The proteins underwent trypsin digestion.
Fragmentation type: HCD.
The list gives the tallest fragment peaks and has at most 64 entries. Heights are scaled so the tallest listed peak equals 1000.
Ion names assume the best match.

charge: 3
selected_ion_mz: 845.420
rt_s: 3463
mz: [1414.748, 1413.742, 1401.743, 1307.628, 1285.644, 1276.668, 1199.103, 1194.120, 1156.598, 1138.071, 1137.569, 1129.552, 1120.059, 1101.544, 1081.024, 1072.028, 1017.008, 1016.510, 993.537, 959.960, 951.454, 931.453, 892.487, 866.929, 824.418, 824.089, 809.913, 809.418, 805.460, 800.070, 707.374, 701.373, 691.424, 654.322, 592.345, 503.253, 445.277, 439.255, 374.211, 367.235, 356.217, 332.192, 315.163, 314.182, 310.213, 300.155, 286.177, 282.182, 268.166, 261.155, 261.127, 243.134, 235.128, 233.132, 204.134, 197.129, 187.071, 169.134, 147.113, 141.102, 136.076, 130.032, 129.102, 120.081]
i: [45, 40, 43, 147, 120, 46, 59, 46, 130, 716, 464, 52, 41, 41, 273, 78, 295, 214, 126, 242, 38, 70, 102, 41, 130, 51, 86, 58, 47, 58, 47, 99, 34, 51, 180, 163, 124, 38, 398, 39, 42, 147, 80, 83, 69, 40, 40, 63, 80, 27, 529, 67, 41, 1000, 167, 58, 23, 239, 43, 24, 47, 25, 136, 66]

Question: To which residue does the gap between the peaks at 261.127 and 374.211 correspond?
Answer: That is a gap of 113.084, so it matches leucine or isoleucine (L/I) (residue mass 113.084).

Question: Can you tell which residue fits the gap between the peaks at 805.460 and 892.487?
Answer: The match is serine (S): gap 87.027, residue mass 87.032.

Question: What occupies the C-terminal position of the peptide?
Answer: Lysine, i.e. K.

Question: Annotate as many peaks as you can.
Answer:
m/z 120.081: imm F
m/z 129.102: y1-H2O
m/z 136.076: imm Y
m/z 147.113: y1
m/z 187.071: int(GE)
m/z 197.129: b2-CH4SO
m/z 204.134: y2
m/z 233.132: a2
m/z 243.134: int(LE)
m/z 261.127: b2
m/z 300.155: int(ELG)
m/z 310.213: b3-CH4SO
m/z 314.182: y3-H2O
m/z 315.163: y3-NH3
m/z 332.192: y3
m/z 356.217: int(ILE)
m/z 374.211: b3
m/z 439.255: b4-CH4SO
m/z 445.277: y4
m/z 503.253: b4
m/z 592.345: y5
m/z 707.374: y12++
m/z 805.460: y7
m/z 809.418: y14++
m/z 809.913: y14++ 13C
m/z 824.089: precursor-CH4SO+++
m/z 824.418: precursor-CH4SO+++ 13C
m/z 866.929: y15++
m/z 892.487: y8
m/z 931.453: y16++
m/z 951.454: y17-NH3++
m/z 959.960: y17++
m/z 993.537: y9
m/z 1016.510: y18++
m/z 1017.008: y18++ 13C
m/z 1072.028: y19-H2O++
m/z 1081.024: y19++
m/z 1137.569: y20++
m/z 1138.071: y20++ 13C
m/z 1156.598: y10
m/z 1194.120: y21++
m/z 1285.644: y11
m/z 1413.742: y12
m/z 1414.748: y12 13C

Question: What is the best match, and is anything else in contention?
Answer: M(ox)ILELGEDGFKEYTSNVFLQGK, 99%

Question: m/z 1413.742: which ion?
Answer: m/z 1413.742, ion y12, the last 12 residues (KEYTSNVFLQGK), charge 1+.